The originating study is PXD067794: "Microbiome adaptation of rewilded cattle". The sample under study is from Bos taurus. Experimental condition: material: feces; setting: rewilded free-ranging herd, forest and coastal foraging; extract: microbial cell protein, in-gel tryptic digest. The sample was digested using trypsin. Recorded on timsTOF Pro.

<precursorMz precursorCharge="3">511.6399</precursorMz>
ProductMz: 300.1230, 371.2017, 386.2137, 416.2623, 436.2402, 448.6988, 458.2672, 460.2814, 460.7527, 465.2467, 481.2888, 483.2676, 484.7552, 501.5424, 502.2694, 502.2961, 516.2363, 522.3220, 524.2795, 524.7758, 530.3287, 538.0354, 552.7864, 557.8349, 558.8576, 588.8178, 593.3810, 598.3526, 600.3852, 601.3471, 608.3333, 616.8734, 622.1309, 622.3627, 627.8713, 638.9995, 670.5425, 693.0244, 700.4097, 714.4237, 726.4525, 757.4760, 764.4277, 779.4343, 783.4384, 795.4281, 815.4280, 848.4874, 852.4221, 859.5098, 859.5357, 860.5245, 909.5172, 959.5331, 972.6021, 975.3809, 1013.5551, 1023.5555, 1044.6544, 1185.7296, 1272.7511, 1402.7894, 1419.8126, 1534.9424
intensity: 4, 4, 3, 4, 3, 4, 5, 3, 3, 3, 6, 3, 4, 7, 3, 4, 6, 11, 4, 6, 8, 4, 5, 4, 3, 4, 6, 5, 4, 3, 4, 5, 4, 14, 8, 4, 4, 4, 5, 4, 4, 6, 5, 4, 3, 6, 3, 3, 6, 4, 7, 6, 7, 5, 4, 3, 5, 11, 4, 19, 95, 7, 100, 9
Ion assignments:
859.5357,y7
972.6021,y8 +L
522.3220,y9^2+ +A
557.8349,y10^2+ +A
1185.7296,y11 +A
1272.7511,y12 +S
1419.8126,y13 +F
627.8713,y12-H2O^2+
1402.7894,y13-NH3
Best hit: IFSAAALTKEQILK
How sure: fairly high, 95%
Alternative assignments: none
Modifications: none
Calculated monoisotopic mass: 1531.8974 Da
Cleavages seen: 7 of 13
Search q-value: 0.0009
Protein match: Prenylcysteine oxidase 1 (PCYOX1, F1N2K1)
Species: Bos taurus
Precursor neutral mass: 1531.898 Da
Residues the ladder does not order: T8-K14